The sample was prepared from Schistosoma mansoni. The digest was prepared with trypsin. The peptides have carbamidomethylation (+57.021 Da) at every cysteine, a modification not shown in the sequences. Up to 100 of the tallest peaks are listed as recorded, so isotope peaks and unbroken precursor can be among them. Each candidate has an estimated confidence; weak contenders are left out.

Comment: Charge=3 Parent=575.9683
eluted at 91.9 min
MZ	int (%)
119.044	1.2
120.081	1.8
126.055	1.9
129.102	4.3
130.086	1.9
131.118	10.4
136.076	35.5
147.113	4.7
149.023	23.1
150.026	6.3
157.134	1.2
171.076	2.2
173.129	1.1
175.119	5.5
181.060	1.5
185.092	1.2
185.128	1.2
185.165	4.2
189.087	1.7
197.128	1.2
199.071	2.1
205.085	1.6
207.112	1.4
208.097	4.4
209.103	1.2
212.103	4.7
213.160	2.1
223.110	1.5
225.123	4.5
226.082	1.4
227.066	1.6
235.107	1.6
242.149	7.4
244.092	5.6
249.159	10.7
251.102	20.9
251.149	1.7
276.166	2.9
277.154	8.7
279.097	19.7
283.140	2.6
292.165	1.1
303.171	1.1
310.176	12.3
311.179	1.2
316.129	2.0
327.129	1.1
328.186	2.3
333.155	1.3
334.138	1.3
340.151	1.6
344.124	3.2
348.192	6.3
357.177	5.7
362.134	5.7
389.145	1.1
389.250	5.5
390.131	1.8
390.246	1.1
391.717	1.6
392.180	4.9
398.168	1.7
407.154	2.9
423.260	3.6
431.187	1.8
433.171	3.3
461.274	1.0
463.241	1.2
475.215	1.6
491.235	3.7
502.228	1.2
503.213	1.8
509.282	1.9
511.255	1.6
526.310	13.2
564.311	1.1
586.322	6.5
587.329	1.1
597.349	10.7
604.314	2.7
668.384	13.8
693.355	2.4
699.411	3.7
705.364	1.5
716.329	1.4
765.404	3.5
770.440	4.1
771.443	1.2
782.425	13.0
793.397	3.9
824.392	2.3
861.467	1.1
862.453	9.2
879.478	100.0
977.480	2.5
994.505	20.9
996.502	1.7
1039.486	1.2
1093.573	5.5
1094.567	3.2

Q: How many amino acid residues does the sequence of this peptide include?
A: Peptide length = 15 residues.

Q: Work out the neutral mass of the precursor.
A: 1724.883 Da; that is (m/z − 1.00728) times 3.

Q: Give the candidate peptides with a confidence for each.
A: LQDYLVDPNAAHLTR
Reliability: 0.99
Also possible: -

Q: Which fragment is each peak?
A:
- 879.478: y8
- 136.076: Imm-Y
- 251.102: int. DY-CO
- 994.505: y9
- 279.097: int. DY
- 668.384: y6
- 526.310: y4
- 782.425: y7
- 249.159: int. YL-CO
- 597.349: y5
- 862.453: y8-NH3
- 277.154: int. YL
- 242.149: b2
- 357.177: b3
- 244.092: int. QD
- 1093.573: y10
- 389.250: y3
- 175.119: y1
- 392.180: int. DYL
- 212.103: int. PN
- 225.123: b2-NH3
- 185.165: int. LV-CO
- 491.235: int. PNAAH
- 765.404: y7-NH3
- 1094.567: y10 M+1
- 407.154: int. QDY
- 276.166: y2
- 283.140: int. PNA
- 977.480: y9-NH3
- 328.186: int. LVD
- 213.160: int. LV
- 509.282: y4-NH3
- 503.213: b4-NH3
- 251.149: int. HL
- 398.168: int. DPNA
- 340.151: b3-NH3
- 391.717: y7 2+
- 502.228: b4-H2O
- 209.103: int. AH
- 861.467: y8-H2O
- 327.129: int. DPN
Probably mixed in: ESYAIYIYK, 2+, precursor 575.30. Ions: y1 147.113, y2 310.176, y3 423.260, y4 586.322, y5 699.411, y6 770.440